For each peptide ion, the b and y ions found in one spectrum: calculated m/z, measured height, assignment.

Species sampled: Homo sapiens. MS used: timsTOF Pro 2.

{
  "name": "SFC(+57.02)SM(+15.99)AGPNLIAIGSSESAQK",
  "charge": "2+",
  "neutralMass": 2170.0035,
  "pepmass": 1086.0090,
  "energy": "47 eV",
  "peak_mz": [433.241,977.490,1090.574,736.347,1194.528,629.206,1414.754,700.243,793.369,757.264,562.283,906.453,649.315,1378.649],
  "ab": [999,970,854,786,679,553,553,543,514,504,475,456,427,320],
  "ion": ["y4","y10","y11","y7","b11","b5","y14","b6","y8","b7","y5","y9","y6","b13"]
}

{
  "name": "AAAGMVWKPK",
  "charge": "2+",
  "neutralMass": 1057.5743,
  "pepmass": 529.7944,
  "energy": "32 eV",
  "peak_mz": [244.166,657.408,845.470,916.507,788.449,501.249],
  "ab": [999,969,919,676,474,434],
  "ion": ["y2","y5","y7","y8","y6","b6"]
}

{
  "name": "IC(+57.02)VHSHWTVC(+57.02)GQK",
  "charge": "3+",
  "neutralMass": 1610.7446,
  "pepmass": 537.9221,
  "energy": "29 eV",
  "peak_mz": [669.822,560.771,373.190,492.223,749.838,1102.510,734.340],
  "ab": [999,624,396,360,312,238,143],
  "ion": ["y11^2","b9^2","b3","y4","y12^2","y9","b6"]
}

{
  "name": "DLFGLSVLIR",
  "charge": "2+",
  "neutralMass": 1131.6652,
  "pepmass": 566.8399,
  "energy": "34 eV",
  "peak_mz": [757.493,904.561,376.187,288.203,433.208,587.388,500.355,700.472,401.287,633.324],
  "ab": [999,533,402,377,359,345,288,245,203,203],
  "ion": ["y7","y8","b3","y2","b4","y5","y4","y6","y3","b6"]
}

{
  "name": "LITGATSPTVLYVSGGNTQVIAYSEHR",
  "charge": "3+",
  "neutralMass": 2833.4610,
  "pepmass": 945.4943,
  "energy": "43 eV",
  "peak_mz": [691.316,762.353,890.934,759.868,659.331,1304.654,1096.061,687.842,312.178,551.786,328.223,974.505,997.010,456.282,941.530,441.220,1254.130,1316.746,1518.729,557.329,1047.534,947.476,716.352,644.361,1139.577,1431.698,385.245,875.437,1361.196,438.222,1054.614,1102.564,1190.101,1203.612,528.253,1225.619,1217.678,1617.798,809.403,381.680],
  "ab": [999,846,760,702,679,679,650,483,459,454,411,401,387,373,363,359,344,344,344,335,330,325,320,301,296,291,287,287,287,277,277,263,263,263,258,201,196,153,100,43],
  "ion": ["y5","y6","y16^2","y14^2","y11^2","y25^2","y20^2","y12^2","y2","y9^2","b3","y8","y18^2","b5","b10","y3","y24^2","b13","y14","b6","y19^2","y17^2","y13^2","b7","y21^2","y13","b4","y7","y26^2","y7^2","b11","y9","y22^2","y10","y4","y23^2","b12","y15","y15^2","y6^2"]
}